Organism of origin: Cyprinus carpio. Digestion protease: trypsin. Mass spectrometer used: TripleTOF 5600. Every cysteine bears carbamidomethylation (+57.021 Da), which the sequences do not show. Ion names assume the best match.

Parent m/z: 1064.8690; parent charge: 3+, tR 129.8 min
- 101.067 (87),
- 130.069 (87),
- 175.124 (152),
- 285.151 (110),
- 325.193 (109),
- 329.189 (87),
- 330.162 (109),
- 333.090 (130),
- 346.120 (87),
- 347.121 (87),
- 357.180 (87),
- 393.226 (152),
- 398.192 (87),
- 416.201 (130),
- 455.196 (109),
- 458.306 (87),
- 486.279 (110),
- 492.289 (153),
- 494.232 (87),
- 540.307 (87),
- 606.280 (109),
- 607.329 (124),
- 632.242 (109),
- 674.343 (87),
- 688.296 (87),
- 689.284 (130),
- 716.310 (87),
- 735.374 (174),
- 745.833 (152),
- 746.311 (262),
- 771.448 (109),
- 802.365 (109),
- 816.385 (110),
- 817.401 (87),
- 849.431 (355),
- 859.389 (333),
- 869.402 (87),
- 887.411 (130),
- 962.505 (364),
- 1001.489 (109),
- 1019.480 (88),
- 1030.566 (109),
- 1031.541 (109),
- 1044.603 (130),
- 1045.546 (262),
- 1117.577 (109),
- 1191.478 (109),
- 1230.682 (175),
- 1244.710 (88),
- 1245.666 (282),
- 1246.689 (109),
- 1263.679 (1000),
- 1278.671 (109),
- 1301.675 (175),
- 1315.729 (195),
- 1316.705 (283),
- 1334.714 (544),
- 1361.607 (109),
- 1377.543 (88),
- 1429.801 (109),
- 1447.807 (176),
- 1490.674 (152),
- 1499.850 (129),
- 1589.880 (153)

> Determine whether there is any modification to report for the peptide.
None to report.

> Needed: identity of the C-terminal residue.
R = arginine.

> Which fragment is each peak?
{"y3": 393.23, "y4": 492.29, "y5": 607.33, "y6": 735.37, "y7": 849.43, "y8": 962.51, "y11": 1263.68, "y12": 1334.71, "y13": 1447.81, "y15": 1589.88, "b3": 330.16, "b7": 746.31, "b8": 859.39, "b11": 1191.48, "b12": 1377.54, "y9-H2O": 1045.55, "y11-H2O": 1245.67, "y12-H2O": 1316.71, "y13-H2O": 1429.80, "int. CQG": 346.12, "int. ALGD": 357.18}

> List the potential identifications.
1. TDICQGALGDCWLLAAIASLTLNQDVFAR	99%